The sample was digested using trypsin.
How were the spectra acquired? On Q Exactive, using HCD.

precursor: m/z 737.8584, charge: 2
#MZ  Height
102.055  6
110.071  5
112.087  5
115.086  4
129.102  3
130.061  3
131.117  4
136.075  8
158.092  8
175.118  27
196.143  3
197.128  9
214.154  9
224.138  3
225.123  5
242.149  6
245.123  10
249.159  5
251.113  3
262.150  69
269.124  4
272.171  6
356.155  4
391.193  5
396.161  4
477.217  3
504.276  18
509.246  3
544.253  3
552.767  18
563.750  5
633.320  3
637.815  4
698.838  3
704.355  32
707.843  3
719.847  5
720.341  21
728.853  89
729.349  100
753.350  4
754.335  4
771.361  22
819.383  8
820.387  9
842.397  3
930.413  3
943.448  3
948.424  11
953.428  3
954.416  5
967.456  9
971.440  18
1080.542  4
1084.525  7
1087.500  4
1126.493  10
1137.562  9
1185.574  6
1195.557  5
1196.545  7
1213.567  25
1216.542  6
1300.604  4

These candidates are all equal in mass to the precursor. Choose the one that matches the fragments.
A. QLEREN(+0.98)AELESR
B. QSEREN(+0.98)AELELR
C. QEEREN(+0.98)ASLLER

The answer is QLEREN(+0.98)AELESR, option A. The b and y ions that match come to 16 for A, 2 for B and 2 for C.

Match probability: 99%
Fragment ions: 102.055 = imm. E | 112.087 = imm. R-17 | 158.092 = y1-17 | 175.118 = y1 | 214.154 = a2 | 224.138 = b2-18 | 225.123 = b2-17 | 242.149 = b2 | 245.123 = y2-17 | 262.150 = y2 | 391.193 = y3 | 477.217 = b8-18(2+) | 504.276 = y4 | 544.253 = y9-17(2+) | 552.767 = y9(2+) | 633.320 = y5 | 704.355 = y6 | 728.853 = parent-18(2+) | 729.349 = parent-17(2+) | 753.350 = b6-18 | 754.335 = b6-17 | 771.361 = b6 | 819.383 = y7 | 842.397 = b7 | 930.413 = y8-18 | 943.448 = a8 | 948.424 = y8 | 953.428 = b8-18 | 954.416 = b8-17 | 971.440 = b8 | 1084.525 = b9 | 1087.500 = y9-17 | 1185.574 = a10 | 1195.557 = b10-18 | 1196.545 = b10-17 | 1213.567 = b10 | 1216.542 = y10-17 | 1300.604 = b11